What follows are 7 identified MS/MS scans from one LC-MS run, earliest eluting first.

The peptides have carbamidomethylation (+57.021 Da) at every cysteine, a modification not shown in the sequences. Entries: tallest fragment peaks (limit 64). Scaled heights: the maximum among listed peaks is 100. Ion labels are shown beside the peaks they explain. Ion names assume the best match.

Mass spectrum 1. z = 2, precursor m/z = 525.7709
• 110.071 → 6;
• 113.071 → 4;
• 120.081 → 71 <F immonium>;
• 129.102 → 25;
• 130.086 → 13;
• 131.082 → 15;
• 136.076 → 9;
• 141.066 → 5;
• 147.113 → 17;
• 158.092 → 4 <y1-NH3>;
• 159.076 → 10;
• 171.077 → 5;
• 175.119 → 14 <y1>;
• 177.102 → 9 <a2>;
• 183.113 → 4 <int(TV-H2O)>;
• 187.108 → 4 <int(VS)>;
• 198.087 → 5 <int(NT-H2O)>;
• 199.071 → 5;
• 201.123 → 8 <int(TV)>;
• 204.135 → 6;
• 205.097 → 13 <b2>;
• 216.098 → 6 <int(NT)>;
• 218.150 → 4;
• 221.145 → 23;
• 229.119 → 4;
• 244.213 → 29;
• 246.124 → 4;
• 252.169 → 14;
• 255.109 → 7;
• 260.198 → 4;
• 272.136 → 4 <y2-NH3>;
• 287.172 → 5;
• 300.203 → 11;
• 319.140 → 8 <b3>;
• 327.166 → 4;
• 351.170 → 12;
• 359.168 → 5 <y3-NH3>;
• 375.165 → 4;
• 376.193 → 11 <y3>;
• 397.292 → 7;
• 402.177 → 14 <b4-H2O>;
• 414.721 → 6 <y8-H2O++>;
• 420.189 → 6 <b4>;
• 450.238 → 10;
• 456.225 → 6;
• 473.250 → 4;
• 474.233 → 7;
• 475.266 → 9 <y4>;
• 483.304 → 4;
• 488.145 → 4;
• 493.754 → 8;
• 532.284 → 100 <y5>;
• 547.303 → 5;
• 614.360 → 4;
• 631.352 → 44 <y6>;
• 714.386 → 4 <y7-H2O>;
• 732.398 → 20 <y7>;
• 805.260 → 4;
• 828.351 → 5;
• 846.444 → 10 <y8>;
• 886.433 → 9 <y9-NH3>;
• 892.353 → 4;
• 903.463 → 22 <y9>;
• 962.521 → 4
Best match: FGNTVGVSNR, probability 99%
Calculated mass: 1049.5254 Da; Error: +1.8 ppm; Bond coverage: 8 of 9

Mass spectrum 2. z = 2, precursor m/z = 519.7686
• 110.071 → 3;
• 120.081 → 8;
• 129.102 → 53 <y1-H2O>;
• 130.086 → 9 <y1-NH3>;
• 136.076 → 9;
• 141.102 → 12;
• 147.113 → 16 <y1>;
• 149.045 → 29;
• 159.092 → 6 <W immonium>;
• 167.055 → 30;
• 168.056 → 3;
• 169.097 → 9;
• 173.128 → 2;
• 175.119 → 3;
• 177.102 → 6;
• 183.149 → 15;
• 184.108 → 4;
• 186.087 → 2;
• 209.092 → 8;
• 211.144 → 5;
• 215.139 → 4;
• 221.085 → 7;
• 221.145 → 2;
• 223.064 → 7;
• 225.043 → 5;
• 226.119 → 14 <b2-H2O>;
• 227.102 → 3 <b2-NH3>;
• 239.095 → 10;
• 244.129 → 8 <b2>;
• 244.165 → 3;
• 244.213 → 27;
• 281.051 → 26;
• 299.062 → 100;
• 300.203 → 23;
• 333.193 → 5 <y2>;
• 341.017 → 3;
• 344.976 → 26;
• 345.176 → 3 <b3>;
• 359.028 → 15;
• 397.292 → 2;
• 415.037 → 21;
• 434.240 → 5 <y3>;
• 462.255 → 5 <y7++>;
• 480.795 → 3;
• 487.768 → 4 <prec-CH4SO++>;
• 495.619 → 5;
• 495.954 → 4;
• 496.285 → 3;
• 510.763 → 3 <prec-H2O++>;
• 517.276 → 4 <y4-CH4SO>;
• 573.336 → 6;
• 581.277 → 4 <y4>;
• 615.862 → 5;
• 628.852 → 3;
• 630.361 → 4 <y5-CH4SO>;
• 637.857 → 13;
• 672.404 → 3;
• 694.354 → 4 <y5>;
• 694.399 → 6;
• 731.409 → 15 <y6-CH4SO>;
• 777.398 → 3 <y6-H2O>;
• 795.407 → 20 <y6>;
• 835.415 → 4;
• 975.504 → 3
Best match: DKTLM[Oxidation]TWK, probability 99%
Calculated mass: 1037.5216 Da; Error: +1.0 ppm; Bond coverage: 7 of 7

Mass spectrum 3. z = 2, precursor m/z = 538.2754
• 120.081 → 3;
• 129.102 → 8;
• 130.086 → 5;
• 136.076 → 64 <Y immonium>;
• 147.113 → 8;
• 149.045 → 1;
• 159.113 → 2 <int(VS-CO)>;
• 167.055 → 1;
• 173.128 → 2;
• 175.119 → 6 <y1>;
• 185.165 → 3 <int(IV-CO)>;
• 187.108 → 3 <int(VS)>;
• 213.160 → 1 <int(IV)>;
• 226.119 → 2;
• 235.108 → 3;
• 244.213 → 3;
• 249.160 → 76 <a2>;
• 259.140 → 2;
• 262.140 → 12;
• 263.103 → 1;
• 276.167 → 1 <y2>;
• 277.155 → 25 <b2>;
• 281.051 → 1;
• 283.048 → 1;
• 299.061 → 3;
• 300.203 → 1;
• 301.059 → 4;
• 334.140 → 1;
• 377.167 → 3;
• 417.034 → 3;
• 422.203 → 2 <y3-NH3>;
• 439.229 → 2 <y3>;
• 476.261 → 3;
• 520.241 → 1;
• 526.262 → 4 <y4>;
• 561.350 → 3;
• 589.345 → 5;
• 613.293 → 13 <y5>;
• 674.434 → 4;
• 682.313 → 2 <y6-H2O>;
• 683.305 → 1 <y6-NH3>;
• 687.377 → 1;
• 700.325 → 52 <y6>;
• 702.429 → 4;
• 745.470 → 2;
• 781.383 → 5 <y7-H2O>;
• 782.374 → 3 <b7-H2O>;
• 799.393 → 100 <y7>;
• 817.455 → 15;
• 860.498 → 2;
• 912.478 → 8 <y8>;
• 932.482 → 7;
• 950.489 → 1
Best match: YIVSSSYTR, probability 99%
Calculated mass: 1074.5346 Da; Error: +1.6 ppm; Bond coverage: 8 of 8

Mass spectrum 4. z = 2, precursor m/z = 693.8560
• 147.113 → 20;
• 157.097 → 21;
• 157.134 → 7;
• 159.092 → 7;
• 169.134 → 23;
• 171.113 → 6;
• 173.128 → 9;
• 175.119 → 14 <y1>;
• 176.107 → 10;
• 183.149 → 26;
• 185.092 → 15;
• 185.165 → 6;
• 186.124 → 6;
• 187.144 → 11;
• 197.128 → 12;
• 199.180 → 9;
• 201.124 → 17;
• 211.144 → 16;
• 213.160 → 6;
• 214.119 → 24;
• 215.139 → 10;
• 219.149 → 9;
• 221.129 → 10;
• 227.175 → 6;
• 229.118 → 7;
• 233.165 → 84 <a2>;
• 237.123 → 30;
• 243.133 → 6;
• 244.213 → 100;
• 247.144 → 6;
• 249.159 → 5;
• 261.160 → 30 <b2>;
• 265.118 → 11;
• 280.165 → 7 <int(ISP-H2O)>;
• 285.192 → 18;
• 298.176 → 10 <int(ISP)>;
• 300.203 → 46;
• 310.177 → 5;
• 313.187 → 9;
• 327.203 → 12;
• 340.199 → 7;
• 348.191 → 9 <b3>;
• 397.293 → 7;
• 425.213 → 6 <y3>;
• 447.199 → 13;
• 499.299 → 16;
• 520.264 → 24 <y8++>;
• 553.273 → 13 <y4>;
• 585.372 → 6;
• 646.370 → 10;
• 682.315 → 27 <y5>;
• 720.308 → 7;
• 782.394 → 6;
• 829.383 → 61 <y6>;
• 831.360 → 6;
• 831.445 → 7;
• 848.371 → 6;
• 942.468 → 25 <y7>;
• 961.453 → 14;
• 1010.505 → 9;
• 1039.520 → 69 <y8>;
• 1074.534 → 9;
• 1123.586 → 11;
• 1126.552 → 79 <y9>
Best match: FISPLFEQYSR, probability 99%
Calculated mass: 1385.6980 Da; Error: -0.4 ppm; Bond coverage: 8 of 10

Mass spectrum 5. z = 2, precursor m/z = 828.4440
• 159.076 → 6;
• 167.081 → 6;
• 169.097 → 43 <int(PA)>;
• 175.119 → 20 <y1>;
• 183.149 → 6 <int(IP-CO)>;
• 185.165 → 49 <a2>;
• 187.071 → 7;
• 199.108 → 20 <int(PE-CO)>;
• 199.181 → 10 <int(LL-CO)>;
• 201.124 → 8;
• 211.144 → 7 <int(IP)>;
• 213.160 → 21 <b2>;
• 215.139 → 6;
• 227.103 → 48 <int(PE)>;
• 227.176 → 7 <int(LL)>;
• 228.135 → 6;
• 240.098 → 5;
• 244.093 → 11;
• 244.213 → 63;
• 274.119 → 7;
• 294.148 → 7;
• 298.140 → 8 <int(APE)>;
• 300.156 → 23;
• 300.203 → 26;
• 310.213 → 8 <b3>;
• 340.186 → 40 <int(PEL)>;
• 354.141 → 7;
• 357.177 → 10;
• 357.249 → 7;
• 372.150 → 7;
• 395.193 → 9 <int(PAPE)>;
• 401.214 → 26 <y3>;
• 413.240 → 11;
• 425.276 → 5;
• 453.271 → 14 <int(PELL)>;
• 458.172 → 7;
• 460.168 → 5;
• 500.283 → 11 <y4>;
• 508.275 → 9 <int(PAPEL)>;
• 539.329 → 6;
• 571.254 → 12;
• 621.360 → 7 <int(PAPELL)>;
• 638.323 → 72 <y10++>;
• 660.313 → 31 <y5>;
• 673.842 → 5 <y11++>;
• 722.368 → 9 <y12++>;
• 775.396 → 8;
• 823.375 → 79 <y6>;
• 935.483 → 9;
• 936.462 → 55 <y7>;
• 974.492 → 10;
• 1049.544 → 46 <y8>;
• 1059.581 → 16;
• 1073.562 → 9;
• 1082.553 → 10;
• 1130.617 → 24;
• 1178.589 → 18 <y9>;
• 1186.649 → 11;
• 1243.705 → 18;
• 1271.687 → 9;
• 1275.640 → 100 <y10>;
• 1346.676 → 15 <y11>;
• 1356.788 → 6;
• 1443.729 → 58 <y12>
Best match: VIPAPELLYCVPER, probability 99%
Calculated mass: 1654.8753 Da; Error: -1.1 ppm; Bond coverage: 11 of 13

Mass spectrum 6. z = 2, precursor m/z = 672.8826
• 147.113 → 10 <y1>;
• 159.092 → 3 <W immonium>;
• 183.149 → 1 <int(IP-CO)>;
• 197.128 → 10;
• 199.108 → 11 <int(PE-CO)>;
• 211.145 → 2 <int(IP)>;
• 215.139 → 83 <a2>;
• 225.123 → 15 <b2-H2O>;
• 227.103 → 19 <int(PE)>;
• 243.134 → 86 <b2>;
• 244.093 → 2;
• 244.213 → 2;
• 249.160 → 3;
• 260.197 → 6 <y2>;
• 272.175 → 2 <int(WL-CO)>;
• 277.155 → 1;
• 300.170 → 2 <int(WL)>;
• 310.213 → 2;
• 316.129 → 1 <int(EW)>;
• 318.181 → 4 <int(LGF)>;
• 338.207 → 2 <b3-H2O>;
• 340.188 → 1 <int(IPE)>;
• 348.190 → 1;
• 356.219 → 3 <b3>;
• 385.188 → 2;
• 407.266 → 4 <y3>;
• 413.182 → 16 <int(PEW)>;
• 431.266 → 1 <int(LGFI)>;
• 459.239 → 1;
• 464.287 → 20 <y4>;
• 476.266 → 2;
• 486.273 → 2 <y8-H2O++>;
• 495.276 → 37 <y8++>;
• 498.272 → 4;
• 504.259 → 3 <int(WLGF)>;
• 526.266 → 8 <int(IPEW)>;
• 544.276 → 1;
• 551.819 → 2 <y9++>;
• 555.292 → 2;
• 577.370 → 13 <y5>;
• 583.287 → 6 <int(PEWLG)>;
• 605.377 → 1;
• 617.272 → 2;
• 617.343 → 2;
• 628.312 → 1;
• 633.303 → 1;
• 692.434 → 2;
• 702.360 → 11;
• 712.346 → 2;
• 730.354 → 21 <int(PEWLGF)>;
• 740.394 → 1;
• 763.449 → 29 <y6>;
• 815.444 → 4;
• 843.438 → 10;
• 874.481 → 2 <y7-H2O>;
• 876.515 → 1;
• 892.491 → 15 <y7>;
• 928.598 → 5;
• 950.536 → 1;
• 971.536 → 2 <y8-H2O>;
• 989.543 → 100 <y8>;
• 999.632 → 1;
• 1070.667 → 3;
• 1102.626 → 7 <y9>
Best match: ELIPEWLGFIK, probability 99%
Calculated mass: 1343.7489 Da; Error: +1.3 ppm; Bond coverage: 9 of 10

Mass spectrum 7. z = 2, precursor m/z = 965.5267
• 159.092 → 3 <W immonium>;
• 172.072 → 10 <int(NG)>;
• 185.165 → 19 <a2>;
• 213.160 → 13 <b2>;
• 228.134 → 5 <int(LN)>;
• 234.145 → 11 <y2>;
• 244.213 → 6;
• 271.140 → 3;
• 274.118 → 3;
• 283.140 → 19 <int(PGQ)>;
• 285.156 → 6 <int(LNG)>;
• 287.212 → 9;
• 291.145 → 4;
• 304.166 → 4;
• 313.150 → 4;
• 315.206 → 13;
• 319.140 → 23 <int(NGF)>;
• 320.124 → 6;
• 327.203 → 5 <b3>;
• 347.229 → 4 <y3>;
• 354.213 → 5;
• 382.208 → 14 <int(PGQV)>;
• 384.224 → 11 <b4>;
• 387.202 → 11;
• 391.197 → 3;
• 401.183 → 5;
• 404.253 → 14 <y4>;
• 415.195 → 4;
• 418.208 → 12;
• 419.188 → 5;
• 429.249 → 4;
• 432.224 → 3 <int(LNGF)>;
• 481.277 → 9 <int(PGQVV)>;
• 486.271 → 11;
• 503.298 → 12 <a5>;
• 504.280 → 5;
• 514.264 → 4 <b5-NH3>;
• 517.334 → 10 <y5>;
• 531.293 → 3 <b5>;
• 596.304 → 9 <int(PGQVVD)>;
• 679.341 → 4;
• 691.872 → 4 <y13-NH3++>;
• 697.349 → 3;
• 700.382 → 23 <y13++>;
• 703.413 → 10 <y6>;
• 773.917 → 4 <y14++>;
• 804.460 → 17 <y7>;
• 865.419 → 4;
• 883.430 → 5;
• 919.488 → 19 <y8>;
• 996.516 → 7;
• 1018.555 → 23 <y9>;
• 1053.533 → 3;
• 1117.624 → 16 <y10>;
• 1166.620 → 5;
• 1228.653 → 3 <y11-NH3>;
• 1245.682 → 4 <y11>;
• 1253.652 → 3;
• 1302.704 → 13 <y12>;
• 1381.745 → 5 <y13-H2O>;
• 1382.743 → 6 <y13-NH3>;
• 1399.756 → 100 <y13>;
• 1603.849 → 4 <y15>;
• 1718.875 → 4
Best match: VLNGFPGQVVDTWLGLSK, probability 99%
Calculated mass: 1929.0360 Da; Error: +1.5 ppm; Bond coverage: 15 of 17

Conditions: Species: Entamoeba histolytica HM-1:IMSS. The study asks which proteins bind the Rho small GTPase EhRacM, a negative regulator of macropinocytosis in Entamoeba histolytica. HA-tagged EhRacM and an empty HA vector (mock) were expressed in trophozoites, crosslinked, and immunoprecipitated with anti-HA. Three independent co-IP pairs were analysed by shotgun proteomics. The sample: strain: HM-1:IMSS; material: trophozoites; genotype: empty vector (pEhEx-HA mock); treatment: DSP crosslinking; medium: BIS medium; extract: anti-HA co-immunoprecipitation eluate. Proteolytic enzyme: trypsin. Which instrument? Orbitrap Fusion Lumos.